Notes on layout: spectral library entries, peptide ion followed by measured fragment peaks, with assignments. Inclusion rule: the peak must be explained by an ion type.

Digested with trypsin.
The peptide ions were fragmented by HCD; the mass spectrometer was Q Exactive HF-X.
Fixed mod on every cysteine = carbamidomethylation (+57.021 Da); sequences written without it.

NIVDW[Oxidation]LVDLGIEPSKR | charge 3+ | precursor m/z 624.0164
> pk 102.057 43 Imm-E
> pk 175.122 58 y(1)
> pk 185.167 94 int(IV-28)
> pk 200.142 999 a(2)
> pk 213.163 45 int(IV)
> pk 228.137 270 b(2)
> pk 318.113 141 int(DW[Oxidation])
> pk 327.207 56 b(3)
> pk 417.182 147 int(VDW[Oxidation])
> pk 431.198 99 int(DW[Oxidation]L)
> pk 487.306 197 y(4)
> pk 530.268 119 int(IVDW[Oxidation])
> pk 557.329 87 y(10)(2+)
> pk 613.868 67 y(11)(2+)
> pk 616.351 123 y(5)
> pk 714.903 123 y(12)(2+)
> pk 729.434 65 y(6)
> pk 772.418 155 y(13)(2+)
> pk 786.458 278 y(7)
> pk 821.954 261 y(14)(2+)
> pk 899.546 140 y(8)
> pk 1014.572 311 y(9)
> pk 1113.643 185 y(10)
> pk 1226.719 53 y(11)
Assignment confidence: 90%

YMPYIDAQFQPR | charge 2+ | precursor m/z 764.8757
> pk 101.073 89 Imm-Q
> pk 120.083 198 Imm-F
> pk 136.078 410 Imm-Y
> pk 175.122 141 y(1)
> pk 201.126 201 int(ID-28)
> pk 229.123 91 int(ID)
> pk 233.132 853 int(PY-28)
> pk 261.127 999 int(PY)
> pk 267.120 773 a(2)
> pk 272.176 368 y(2)
> pk 295.115 176 b(2)
> pk 374.214 214 int(PYI)
> pk 392.169 76 b(3)
> pk 400.236 140 y(3)
> pk 489.241 220 int(PYID)
> pk 547.309 232 y(4)
> pk 617.823 742 y(10)(2+)
> pk 675.369 216 y(5)
> pk 746.405 469 y(6)
> pk 861.433 914 y(7)
> pk 974.519 843 y(8)
> pk 1137.584 309 y(9)
> pk 1234.638 820 y(10)
Assignment confidence: 99%